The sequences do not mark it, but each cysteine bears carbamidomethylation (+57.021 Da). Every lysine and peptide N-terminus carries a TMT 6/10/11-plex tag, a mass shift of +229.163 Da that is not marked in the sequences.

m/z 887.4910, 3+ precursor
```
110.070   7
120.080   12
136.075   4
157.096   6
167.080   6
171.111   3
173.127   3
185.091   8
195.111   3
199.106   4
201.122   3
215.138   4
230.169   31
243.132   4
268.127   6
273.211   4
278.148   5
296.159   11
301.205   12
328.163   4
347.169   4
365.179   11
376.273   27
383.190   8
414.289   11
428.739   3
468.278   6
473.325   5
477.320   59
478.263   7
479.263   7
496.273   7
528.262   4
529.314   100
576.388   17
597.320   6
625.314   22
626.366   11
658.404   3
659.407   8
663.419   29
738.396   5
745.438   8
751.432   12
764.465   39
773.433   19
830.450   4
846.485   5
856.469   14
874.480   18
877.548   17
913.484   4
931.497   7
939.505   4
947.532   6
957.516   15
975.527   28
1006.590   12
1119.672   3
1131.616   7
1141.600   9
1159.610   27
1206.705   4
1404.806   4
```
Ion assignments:
376.273 y1
477.320 y2
576.388 y3
663.419 y4
764.465 y5
877.548 y6
1006.590 y7
1119.672 y8
1206.705 y9
1404.806 y11
751.432 y12++
301.205 b1
414.289 b2
529.314 b3
626.366 b4
773.433 b5
874.480 b6
975.527 b7
1159.610 b9
856.469 b6-H2O
957.516 b7-H2O
1141.600 b9-H2O
273.211 a1
745.438 a5
846.485 a6
947.532 a7
1131.616 a9
157.096 internal-PS-CO
167.080 internal-PS-H2O
171.111 internal-TP-CO
173.127 internal-SL-CO
185.091 internal-PS
195.111 internal-PP
199.106 internal-TP
201.122 internal-SL
215.138 internal-IT
243.132 internal-LE
278.148 internal-PPT-H2O
296.159 internal-PPT
383.190 internal-TPSP
496.273 internal-PPTSL
528.262 internal-PTSLE
625.314 internal-PPTSLE
120.080 imm(F)
230.169 whole tag
Best match: ALDPFTTPSPPTSLEITSVTK
Confidence: 99%
Modified residues: only the fixed ones | Chemical formula: C115[13C]8H200N24[15N]2O38 | Calculated monoisotopic mass: 2659.4726 Da | Intensity explained: 86% | Bonds covered: 18 of 20 | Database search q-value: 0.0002 | Measured neutral mass: 2659.451 Da | Order not shown by the fragments: P8-S9, P11-T12

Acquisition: Cleavage enzyme: trypsin. The fragments were produced by HCD.